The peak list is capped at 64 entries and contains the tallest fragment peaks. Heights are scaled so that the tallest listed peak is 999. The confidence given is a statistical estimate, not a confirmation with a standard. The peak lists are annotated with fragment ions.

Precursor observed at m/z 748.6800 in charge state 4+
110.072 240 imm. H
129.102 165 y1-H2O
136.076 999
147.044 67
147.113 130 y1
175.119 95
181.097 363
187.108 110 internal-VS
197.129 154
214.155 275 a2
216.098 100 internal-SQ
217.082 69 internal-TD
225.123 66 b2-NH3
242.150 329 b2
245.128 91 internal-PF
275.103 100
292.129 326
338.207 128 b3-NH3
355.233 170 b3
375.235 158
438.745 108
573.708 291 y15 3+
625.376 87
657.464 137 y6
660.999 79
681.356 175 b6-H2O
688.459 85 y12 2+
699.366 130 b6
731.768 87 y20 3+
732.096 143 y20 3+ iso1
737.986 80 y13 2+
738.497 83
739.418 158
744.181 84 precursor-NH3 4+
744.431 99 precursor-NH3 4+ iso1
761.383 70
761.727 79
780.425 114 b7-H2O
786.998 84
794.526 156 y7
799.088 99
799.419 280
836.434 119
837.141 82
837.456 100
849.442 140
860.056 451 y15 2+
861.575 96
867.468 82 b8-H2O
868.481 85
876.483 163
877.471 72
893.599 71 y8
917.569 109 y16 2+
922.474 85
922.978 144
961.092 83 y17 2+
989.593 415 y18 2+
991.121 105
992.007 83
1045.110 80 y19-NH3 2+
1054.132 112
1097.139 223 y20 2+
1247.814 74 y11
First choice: QLLQTDVSQGSDPFVKIQLVHGLKLVK as its M+1 isotope (85%)
PTMs: none
Elemental formula: C136H228N36O39
Backbone bonds with an ion: 15 of 26
Taxon: Homo sapiens
Precursor neutral mass: 2990.691 Da (M+1 peak)

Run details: The sample was taken from Homo sapiens. Digestion of the proteins employed trypsin. Fragmentation was carried out by HCD.